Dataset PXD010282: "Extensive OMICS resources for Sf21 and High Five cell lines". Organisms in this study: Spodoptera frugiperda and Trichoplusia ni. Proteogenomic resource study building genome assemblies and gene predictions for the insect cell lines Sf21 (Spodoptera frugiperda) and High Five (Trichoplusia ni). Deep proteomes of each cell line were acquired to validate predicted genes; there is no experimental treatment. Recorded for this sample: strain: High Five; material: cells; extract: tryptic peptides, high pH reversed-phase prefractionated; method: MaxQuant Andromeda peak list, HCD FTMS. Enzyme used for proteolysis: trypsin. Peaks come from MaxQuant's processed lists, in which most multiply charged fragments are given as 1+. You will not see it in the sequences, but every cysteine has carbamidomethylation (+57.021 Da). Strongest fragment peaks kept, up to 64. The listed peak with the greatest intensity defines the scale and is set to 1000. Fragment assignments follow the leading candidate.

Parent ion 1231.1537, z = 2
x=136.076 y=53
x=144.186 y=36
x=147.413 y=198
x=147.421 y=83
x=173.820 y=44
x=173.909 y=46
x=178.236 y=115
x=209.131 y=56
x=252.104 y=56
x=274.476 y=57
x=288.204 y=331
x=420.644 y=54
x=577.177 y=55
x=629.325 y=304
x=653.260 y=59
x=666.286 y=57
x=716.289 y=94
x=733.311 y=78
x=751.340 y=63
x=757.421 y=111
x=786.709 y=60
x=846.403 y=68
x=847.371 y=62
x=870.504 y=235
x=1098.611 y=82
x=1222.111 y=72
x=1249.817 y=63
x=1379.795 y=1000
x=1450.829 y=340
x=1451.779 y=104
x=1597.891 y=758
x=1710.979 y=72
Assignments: 136.08 immonium Y; 288.20 y2; 629.33 y5; 733.31 b7-H2O; 757.42 y6; 846.40 b8-H2O; 870.50 y7; 1098.61 y9; 1379.80 y12; 1450.83 y13; 1597.89 y14; 1710.98 y15
Potential peptides:
  QVYDSGTIFAPAILDIKPEDLR | probable, 90%
Mods: none
Formula: C112H177N27O35
Calculated monoisotopic mass: 2460.2900 Da
Precursor mass error: +1.1 ppm
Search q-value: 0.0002
Measured neutral mass: 2460.293 Da